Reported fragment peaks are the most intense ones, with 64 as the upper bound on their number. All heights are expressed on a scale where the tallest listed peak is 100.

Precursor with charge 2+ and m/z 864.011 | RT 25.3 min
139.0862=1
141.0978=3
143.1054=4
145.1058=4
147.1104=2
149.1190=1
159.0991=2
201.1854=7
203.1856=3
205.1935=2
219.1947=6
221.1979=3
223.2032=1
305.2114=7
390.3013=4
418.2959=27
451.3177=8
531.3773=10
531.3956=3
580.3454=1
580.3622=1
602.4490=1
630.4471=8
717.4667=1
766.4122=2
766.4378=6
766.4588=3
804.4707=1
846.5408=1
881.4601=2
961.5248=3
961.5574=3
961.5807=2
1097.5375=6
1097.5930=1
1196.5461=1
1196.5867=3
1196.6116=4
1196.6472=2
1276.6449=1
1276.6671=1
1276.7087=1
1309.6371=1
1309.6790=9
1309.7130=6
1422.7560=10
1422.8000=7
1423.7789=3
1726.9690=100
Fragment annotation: 451.3177 y1; 580.3622 y2; 766.4378 y3; 881.4601 y4; 1097.5375 y6; 1196.6116 y7; 1309.6790 y8; 418.2959 b1; 531.3773 b2; 630.4471 b3; 961.5574 b6; 1276.6671 b8; 390.3013 a1; 602.4490 a3; 1726.9690 parent; 305.2114 cleaved tag
Candidates, best first: {"[iTRAQ8plex]-IIVSEDWEK[iTRAQ8plex]": "99%"}
PTMs: an iTRAQ 8-plex tag on the N-terminus and an iTRAQ 8-plex tag on K9
Elemental formula: C65[13C]14H127N17[15N]2O23
Calculated mass: 1725.9763 Da
Matched intensity: 67%
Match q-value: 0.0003
Protein: CBM20 domain-containing protein (Ahy_B02g061162, A0A445AKG0)
Position in protein: 192-200
Measured neutral mass: 1726.007 Da
Order not shown by the fragments: S4-E5

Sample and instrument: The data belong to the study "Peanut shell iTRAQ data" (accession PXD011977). Material from Arachis hypogaea was analysed. Conditions of this sample: run type: fraction series; material: shell; extract: high-pH reversed-phase peptide fraction; itraq channels: mixed treatment conditions. Peptides were produced with trypsin as the protease. These spectra were measured on TripleTOF 5600.